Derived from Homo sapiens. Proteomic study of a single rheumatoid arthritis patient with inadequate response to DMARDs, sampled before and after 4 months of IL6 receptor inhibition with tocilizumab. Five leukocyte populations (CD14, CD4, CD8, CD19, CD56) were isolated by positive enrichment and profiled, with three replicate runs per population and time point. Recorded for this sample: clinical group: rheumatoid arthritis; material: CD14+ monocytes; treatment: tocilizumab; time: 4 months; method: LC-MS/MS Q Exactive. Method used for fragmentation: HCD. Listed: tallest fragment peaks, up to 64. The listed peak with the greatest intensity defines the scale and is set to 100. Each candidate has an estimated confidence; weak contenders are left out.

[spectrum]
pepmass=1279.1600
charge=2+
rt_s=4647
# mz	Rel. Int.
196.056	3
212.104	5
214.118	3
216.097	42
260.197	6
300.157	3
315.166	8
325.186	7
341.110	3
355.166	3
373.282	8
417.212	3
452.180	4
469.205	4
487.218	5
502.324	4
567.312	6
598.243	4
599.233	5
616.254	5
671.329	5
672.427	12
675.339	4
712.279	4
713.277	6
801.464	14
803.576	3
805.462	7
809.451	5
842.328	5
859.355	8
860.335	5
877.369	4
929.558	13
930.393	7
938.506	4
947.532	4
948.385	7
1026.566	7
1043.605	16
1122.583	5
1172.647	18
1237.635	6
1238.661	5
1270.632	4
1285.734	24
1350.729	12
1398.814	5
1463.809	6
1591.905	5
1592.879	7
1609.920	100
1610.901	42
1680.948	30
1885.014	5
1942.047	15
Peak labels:
mz,ion
260.197,y2 +LK
373.282,y3 +L
502.324,y4 +E
672.427,y6 +GL
801.464,y7 +E
929.558,y8 +K
1043.605,y9 +N
1172.647,y10 +E
1285.734,y11 +L
1398.814,y12 +I
1609.920,y14 +PN
805.462,y14^2
1680.948,y15 +A
1885.014,y17 +GF
1942.047,y18 +G
216.097,b2 +TN
315.166,b3 +V
487.218,b5 +GD
616.254,b6 +E
877.369,b9 +GGF
1026.566,y9-17
1591.905,y14-18
1592.879,y14-17
355.166,b4-17
469.205,b5-18
598.243,b6-18
599.233,b6-17
712.279,b8-18
713.277,b8-17
859.355,b9-18
860.335,b9-17
930.393,b10-18
1270.632,prec-17^2
212.104,PN internal
214.118,NV internal
300.157,EGL internal
325.186,PNI internal
567.312,PNILE internal
Interpretation: TNVGDEGGFAPNILENKEGLELLK (0.99)
Formula: C112H181N29O39
Mass error: -0.7 ppm
Source protein: Alpha-enolase (ENO1, P06733)
Measured neutral mass: 2556.305 Da